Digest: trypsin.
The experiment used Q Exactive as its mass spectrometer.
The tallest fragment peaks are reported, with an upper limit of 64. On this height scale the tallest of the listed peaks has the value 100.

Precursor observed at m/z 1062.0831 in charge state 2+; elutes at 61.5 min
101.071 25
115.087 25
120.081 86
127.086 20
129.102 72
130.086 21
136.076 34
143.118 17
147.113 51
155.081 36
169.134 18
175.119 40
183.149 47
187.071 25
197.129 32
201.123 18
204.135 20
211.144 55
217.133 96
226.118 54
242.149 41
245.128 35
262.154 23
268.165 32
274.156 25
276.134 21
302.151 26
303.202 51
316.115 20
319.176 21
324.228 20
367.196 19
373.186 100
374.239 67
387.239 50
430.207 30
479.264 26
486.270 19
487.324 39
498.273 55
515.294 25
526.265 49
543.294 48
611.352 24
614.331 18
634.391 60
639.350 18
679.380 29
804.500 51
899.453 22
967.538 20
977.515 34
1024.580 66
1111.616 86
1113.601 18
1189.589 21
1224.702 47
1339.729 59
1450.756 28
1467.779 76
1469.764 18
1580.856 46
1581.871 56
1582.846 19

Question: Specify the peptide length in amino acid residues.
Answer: Residue count: 20.

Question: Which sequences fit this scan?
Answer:
- LGPFQLQDLSGYGIFLAGVK: secure, 99%

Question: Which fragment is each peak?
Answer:
101.071  imm Q
120.081  imm F
127.086  internal GP-CO
129.102  y(1)-H2O+
130.086  y(1)-NH3+
136.076  imm Y
143.118  a(2)+
147.113  y(1)+
155.081  internal GP
201.123  internal LS
217.133  internal PF-CO
242.149  internal QL
245.128  internal PF
268.165  b(3)+
276.134  internal FQ
302.151  internal GPF
303.202  y(3)+
373.186  internal PFQ
374.239  y(4)+
430.207  internal GPFQ
486.270  internal PFQL
487.324  y(5)+
515.294  a(5)+
526.265  b(5)-NH3+
543.294  b(5)+
614.331  internal PFQLQ
634.391  y(6)+
639.350  b(6)-NH3+
804.500  y(8)+
899.453  b(8)+
1024.580  y(10)+
1111.616  y(11)+
1224.702  y(12)+
1339.729  y(13)+
1450.756  y(14)-NH3+
1467.779  y(14)+
1580.856  y(15)+
1581.871  y(15)+ iso1